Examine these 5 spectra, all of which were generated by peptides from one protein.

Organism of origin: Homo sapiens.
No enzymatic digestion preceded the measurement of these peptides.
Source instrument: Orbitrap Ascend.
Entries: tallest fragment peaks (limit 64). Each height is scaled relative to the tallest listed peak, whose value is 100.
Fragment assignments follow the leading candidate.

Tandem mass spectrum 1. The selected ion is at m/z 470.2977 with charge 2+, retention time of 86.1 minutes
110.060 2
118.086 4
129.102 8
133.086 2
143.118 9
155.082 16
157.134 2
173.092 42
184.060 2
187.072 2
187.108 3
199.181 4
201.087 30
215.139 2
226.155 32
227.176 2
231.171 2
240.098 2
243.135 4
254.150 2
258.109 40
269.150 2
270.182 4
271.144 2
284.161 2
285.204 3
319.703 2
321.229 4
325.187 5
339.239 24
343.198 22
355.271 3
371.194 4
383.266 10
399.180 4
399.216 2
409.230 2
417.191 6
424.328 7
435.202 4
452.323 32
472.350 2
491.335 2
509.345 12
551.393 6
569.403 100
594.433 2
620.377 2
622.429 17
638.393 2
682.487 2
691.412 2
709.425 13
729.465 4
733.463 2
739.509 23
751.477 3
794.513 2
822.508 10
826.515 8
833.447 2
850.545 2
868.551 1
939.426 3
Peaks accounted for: 118.086 (y1 +V); 231.171 (y2 +L); 472.350 (y4 +KL); 569.403 (y5 +P); 285.204 (y5++); 682.487 (y6 +I); 739.509 (y7 +G); 868.551 (y8 +E); 201.087 (b2 +AE); 258.109 (b3 +G); 371.194 (b4 +I); 709.425 (b7 +PKL); 822.508 (b8 +L); 850.545 (y8-H2O); 240.098 (b3-H2O); 691.412 (b7-H2O); 173.092 (a2); 343.198 (a4); 794.513 (a8); 187.072 (internal-EG); 199.181 (internal-LL-CO); 226.155 (internal-PK); 227.176 (internal-LL); 339.239 (internal-IPK); 355.271 (internal-KLL); 452.323 (internal-IPKL)
Match: AEGIPKLLV (confident, 99%)

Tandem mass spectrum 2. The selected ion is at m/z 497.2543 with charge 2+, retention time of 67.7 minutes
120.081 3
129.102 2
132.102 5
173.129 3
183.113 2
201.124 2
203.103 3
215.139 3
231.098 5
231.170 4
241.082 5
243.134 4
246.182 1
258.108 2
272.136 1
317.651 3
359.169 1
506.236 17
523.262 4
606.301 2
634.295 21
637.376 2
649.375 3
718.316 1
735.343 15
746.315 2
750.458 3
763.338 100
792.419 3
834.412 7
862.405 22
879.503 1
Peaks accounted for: 132.102 (y1 +L); 231.170 (y2 +V); 272.136 (b2 +RD); 359.169 (b3 +S); 506.236 (b4 +F); 634.295 (b5 +Q); 317.651 (b5++); 763.338 (b6 +E); 862.405 (b7 +V); 746.315 (b6-NH3); 606.301 (a5); 735.343 (a6); 834.412 (a7); 258.108 (internal-QE); 120.081 (imm(F))
Match: RDSFQEVL (confident, 99%)

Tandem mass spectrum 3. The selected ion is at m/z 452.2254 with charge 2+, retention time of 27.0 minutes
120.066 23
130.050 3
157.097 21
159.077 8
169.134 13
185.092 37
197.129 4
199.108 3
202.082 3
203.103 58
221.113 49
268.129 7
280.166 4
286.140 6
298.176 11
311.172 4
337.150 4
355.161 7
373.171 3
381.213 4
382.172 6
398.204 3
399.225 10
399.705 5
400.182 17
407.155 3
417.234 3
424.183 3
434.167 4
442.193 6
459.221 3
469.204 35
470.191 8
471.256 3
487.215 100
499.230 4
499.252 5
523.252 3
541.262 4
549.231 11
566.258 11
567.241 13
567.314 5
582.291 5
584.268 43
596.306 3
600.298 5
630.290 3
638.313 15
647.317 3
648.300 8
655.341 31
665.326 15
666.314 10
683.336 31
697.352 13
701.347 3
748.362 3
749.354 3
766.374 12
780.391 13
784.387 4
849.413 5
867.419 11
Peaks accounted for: 120.066 (y1 +T); 221.113 (y2 +T); 417.234 (y4 +PV); 185.092 (b2 +SP); 286.140 (b3 +T); 373.171 (b4 +S); 487.215 (b5 +N); 584.268 (b6 +P); 683.336 (b7 +V); 784.387 (b8 +T); 203.103 (y2-H2O); 399.225 (y4-H2O); 600.298 (y6-H2O); 701.347 (y7-H2O); 268.129 (b3-H2O); 355.161 (b4-H2O); 469.204 (b5-H2O); 470.191 (b5-NH3); 566.258 (b6-H2O); 567.241 (b6-NH3); 665.326 (b7-H2O); 666.314 (b7-NH3); 766.374 (b8-H2O); 157.097 (a2); 459.221 (a5); 655.341 (a7); 169.134 (internal-PV-CO); 197.129 (internal-PV); 199.108 (internal-PT); 202.082 (internal-SN); 280.166 (internal-PVT-H2O); 298.176 (internal-PVT); 311.172 (internal-NPV); 398.204 (internal-SNPV); 400.182 (internal-PTSN); 596.306 (internal-PTSNPV)
Match: SPTSNPVTT (confident, 98%)

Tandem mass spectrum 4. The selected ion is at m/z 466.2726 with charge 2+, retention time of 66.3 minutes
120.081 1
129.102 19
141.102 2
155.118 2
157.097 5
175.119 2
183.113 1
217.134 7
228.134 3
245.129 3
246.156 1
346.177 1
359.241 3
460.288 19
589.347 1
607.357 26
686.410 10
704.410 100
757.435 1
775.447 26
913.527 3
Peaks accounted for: 175.119 (y1 +R); 246.156 (y2 +A); 359.241 (y3 +I); 460.288 (y4 +T); 607.357 (y5 +F); 704.410 (y6 +P); 775.447 (y7 +A); 157.097 (b2 +GV); 228.134 (b3 +A); 589.347 (y5-H2O); 129.102 (a2); 217.134 (internal-PF-CO); 245.129 (internal-PF); 346.177 (internal-PFT); 120.081 (imm(F))
Match: GVAPFTIAR (confident, 99%)

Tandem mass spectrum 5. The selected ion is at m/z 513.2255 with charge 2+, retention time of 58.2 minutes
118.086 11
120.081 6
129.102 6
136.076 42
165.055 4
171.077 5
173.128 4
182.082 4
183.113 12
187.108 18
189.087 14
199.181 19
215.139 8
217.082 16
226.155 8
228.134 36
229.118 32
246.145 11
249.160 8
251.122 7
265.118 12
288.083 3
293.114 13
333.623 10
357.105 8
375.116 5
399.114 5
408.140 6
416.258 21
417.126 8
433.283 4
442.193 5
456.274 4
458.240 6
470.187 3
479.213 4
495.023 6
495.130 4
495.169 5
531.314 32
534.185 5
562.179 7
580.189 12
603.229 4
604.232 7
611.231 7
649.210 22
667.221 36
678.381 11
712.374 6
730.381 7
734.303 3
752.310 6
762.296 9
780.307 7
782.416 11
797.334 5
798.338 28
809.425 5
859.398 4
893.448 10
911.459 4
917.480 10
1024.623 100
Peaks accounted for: 118.086 (y1 +V); 246.145 (y2 +Q); 293.114 (b2 +YE); 408.140 (b3 +D); 580.189 (b5 +GD); 667.221 (b6 +S); 780.307 (b7 +I); 228.134 (y2-H2O); 229.118 (y2-NH3); 562.179 (b5-H2O); 649.210 (b6-H2O); 762.296 (b7-H2O); 265.118 (a2); 752.310 (a7); 288.083 (internal-DGD); 375.116 (internal-DGDS); 417.126 (internal-EDGD); 136.076 (imm(Y))
Match: YEDGDSIQV (confident, 99%)

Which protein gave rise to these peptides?
Collagen alpha-3(VI) chain (COL6A3, P12111).